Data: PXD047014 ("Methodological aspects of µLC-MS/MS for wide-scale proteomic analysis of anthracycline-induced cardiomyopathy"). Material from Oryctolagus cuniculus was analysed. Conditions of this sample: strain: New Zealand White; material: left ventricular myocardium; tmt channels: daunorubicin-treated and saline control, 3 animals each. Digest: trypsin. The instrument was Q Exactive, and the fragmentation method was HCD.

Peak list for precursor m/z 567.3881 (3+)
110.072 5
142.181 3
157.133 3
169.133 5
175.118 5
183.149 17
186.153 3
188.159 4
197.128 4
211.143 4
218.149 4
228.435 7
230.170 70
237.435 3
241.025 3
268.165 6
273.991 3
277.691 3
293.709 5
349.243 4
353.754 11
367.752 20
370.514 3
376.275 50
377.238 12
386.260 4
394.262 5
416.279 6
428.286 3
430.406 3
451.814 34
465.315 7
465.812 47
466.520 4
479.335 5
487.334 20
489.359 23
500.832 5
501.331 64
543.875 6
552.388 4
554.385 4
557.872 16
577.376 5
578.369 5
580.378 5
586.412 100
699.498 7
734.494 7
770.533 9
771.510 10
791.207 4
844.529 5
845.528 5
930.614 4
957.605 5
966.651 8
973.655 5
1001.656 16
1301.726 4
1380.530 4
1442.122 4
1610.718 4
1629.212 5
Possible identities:
1. [TMT6plex]-FK[TMT6plex]PVAIPIK[TMT6plex]	99%
Modified residues: a TMT 6/10/11-plex tag on the N-terminus, a TMT 6/10/11-plex tag on K2 and a TMT 6/10/11-plex tag on K9
Molecular formula: C75[13C]12H145N14[15N]3O16
Precursor error: +3.3 ppm
Matched intensity: 69%
Bonds covered: 8 of 8
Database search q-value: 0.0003
Protein: Desmoglein 2 (DSG2, G1SSW0)
Taxon: Oryctolagus cuniculus
Precursor neutral mass: 1699.142 Da
Order not fixed by the main ion series: none
Marked peaks:
* 169.133 = internal PV-CO
* 183.149 = internal IP-CO
* 197.128 = internal PV
* 211.143 = internal IP
* 230.170 = intact tag
* 268.165 = internal PVA
* 293.709 = y3^2
* 349.243 = a1
* 367.752 = b2^2
* 376.275 = y1
* 377.238 = b1
* 416.279 = b3^2
* 465.812 = b4^2
* 489.359 = y2
* 501.331 = b5^2
* 554.385 = internal K[TMT6plex]PV
* 557.872 = b6^2
* 586.412 = y3
* 699.498 = y4
* 734.494 = b2
* 770.533 = y5
* 930.614 = b4
* 966.651 = y7
* 973.655 = a5
* 1001.656 = b5